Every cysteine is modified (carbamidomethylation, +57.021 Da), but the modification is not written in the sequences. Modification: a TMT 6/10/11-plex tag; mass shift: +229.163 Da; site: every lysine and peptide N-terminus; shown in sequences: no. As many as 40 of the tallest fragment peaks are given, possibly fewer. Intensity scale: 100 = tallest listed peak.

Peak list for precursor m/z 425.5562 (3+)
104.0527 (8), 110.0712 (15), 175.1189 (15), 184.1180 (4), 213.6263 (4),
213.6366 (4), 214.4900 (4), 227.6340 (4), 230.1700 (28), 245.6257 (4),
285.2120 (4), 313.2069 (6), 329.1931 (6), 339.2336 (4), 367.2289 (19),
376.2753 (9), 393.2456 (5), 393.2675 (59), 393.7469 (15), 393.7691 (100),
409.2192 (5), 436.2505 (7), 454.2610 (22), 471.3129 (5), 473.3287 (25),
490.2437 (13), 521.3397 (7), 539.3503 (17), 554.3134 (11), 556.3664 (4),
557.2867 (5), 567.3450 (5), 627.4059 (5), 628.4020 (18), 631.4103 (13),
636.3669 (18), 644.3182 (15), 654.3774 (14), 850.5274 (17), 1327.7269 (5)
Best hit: HSISMPAM[+15.9949]R (confident, 99%)
Formula: C50[13C]4H92N15[15N]O15S2
Calculated mass: 1273.6474 Da
Error: -0.5 ppm
Share of listed intensity explained: 41%
Bonds covered: 6 of 8
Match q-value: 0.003
Fragment matches: 175.1189 [y1], 490.2437 [y4], 245.6257 [y4²⁺], 367.2289 [b1], 184.1180 [b1²⁺], 454.2610 [b2], 227.6340 [b2²⁺], 567.3450 [b3], 654.3774 [b4], 329.1931 [y3-CH4SO], 213.6263 [y4-CH4SO²⁺], 557.2867 [y5-CH4SO], 644.3182 [y6-CH4SO], 436.2505 [b2-H2O], 636.3669 [b4-H2O], 339.2336 [a1], 539.3503 [a3], 104.0527 [Imm-M], 110.0712 [Imm-H], 230.1700 [whole tag]

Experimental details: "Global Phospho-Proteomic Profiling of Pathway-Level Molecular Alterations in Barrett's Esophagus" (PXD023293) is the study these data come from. The sample was taken from Homo sapiens. Proteolytic enzyme: trypsin. Spectra from Q Exactive HF-X. Multiply charged fragments may be listed at their singly charged m/z, since the data were charge-deconvoluted.